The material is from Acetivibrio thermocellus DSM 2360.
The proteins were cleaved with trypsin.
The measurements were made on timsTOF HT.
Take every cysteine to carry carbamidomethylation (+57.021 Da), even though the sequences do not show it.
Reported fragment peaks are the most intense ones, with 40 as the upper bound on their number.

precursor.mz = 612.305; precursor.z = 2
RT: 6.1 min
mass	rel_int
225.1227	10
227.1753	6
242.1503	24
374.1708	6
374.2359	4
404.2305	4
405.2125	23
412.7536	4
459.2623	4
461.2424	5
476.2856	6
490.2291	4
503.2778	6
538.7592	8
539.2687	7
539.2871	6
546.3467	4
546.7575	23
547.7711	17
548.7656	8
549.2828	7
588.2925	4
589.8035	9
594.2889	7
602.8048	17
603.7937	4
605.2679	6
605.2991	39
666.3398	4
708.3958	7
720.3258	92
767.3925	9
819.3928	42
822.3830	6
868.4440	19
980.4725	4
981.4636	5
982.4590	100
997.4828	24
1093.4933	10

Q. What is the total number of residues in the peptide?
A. 11 residues in total.

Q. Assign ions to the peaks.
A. 461.2424 [y4], 605.2991 [y6 +GS], 720.3258 [y7 +D], 819.3928 [y8 +V], 982.4590 [y9 +Y], 242.1503 [b2 +LQ], 405.2125 [b3 +Y], 1093.4933 [y10-NH3], 546.7575 [y10-H2O^2], 225.1227 [b2-NH3], 603.7937 [parent-NH3^2]

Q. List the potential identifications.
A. LQYVDGSGTQR [99%]

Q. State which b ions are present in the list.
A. b2 and b3.

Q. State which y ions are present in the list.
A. y4, y6, y7, y8 and y9.